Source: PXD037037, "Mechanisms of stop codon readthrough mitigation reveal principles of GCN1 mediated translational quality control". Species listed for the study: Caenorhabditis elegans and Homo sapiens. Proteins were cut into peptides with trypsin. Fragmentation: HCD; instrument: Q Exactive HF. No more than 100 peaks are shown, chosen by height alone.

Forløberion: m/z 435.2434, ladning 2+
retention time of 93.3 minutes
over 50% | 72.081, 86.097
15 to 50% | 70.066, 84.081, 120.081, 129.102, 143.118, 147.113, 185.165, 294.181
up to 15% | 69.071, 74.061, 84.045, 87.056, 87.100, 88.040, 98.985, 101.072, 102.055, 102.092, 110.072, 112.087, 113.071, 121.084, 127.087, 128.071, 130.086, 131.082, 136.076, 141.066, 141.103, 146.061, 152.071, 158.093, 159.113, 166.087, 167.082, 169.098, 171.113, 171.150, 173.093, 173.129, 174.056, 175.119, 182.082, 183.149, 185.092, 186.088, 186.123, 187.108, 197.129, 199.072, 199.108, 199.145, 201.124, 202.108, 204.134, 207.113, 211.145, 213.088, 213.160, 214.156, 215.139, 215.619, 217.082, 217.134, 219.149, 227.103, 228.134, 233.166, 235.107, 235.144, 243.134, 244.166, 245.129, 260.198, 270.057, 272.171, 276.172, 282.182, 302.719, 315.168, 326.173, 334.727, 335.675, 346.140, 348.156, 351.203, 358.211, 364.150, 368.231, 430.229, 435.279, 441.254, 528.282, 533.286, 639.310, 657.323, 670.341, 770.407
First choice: VIESFFK, probability 99%
Modified residues: none | Mass error: +3.2 ppm | Intensity explained: 58% | Bonds covered: 6 of 6 | Taxon: Caenorhabditis elegans | Measured neutral mass: 868.472 Da | Order not shown by the fragments: none
Identified fragments:
mz,ion
72.081,imm(V)
84.045,imm(E-18)
84.081,imm(K-17)
86.097,imm(L/I)
87.100,imm(L/I) isotope
102.055,imm(E)
120.081,imm(F)
121.084,imm(F) isotope
129.102,y1-18
130.086,y1-17
147.113,y1
185.165,a2
199.072,internal-ES-18
207.113,internal-SF-28
213.160,b2
215.139,internal-IE-28
217.082,internal-ES
235.107,internal-SF
243.134,internal-IE
276.172,y2-18
294.181,y2
346.140,internal-ESF-18
364.150,internal-ESF
441.254,y3
528.282,y4
639.310,y5-18
657.323,y5
770.407,y6